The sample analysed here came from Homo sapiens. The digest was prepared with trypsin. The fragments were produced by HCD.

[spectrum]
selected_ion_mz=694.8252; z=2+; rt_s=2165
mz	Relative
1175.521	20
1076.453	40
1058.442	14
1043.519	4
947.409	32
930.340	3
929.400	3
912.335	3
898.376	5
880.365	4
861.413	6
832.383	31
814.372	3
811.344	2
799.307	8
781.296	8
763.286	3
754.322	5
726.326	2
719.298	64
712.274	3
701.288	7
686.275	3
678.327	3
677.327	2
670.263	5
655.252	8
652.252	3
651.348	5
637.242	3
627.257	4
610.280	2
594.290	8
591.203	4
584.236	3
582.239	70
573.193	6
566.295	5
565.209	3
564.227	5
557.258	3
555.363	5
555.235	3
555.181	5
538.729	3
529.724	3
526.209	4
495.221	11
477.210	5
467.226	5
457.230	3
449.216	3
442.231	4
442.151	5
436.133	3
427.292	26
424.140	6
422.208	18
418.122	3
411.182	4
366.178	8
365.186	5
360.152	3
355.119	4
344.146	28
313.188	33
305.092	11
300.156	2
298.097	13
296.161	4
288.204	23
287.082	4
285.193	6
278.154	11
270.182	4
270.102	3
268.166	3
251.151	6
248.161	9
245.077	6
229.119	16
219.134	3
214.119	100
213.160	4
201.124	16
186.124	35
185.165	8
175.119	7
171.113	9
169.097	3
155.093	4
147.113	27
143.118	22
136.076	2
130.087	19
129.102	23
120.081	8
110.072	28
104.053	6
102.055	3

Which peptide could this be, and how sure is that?
(carb)-GIVEDIHC(cam)GSMK
Reliability: confident

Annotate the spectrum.
y1 at 147.113, y2 at 278.154, y3 at 365.186, y4 at 422.208, y5 at 582.239, y6 at 719.298, y6(2+) at 360.152, y7 at 832.383, y8 at 947.409, y9 at 1076.453, y9(2+) at 538.729, y10 at 1175.521, b2 at 214.119, b3 at 313.188, b4 at 442.231, b5 at 557.258, y1-H2O at 129.102, y1-NH3 at 130.087, y5-H2O at 564.227, y5-NH3 at 565.209, y6-H2O at 701.288, y7-H2O at 814.372, y8-H2O at 929.400, y9-H2O at 1058.442, y9-H2O(2+) at 529.724, a2 at 186.124, a3 at 285.193, IV-CO internal at 185.165, VE-CO internal at 201.124, IV internal at 213.160, VE internal at 229.119, ED internal at 245.077, IH internal at 251.151, HC(cam)-CO internal at 270.102, C(cam)GS-H2O internal at 287.082, HC(cam) internal at 298.097, C(cam)GS internal at 305.092, VED internal at 344.146, HC(cam)G internal at 355.119, DIH internal at 366.178, IHC(cam) internal at 411.182, C(cam)GSM internal at 436.133, HC(cam)GS internal at 442.151, IVED internal at 457.230, EDIH internal at 495.221, DIHC(cam) internal at 526.209, imm. E at 102.055, imm. M at 104.053, imm. H at 110.072